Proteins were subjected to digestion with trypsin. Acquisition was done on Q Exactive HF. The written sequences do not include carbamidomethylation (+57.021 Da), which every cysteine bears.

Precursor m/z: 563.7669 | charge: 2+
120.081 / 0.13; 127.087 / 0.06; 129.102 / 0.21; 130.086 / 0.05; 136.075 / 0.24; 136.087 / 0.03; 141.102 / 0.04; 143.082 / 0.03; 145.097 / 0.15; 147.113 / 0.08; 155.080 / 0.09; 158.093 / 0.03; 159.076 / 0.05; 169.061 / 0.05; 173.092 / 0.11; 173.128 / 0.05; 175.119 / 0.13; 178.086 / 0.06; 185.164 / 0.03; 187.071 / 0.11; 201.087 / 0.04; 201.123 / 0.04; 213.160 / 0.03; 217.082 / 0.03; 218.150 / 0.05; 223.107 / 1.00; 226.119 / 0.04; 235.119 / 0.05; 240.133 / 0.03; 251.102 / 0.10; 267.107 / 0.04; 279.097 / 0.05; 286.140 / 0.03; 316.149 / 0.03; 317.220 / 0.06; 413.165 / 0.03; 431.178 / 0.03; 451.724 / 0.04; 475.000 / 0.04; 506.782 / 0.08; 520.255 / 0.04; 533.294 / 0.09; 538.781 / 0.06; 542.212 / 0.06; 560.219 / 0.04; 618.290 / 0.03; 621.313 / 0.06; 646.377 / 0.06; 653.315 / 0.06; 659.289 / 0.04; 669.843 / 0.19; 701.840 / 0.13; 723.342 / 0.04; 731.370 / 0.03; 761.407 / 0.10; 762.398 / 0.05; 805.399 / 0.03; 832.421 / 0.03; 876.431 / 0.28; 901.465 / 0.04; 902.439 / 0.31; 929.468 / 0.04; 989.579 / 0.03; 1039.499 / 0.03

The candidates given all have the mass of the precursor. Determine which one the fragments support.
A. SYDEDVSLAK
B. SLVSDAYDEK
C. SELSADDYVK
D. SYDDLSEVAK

The answer is SYDDLSEVAK, option D. Matched b and y ions: 7 for A, 4 for B, 4 for C and 10 for D.

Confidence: 99%
Annotation:
147.113  y1
218.150  y2
317.220  y3
533.294  y5
646.377  y6
761.407  y7
876.431  y8
1039.499  y9
520.255  y9++
251.102  b2
129.102  y1-H2O
130.086  y1-NH3
201.123  y2-NH3
223.107  a2
217.082  internal SE
279.097  internal YD
316.149  internal DLS
431.178  internal DDLS
136.075  Imm-Y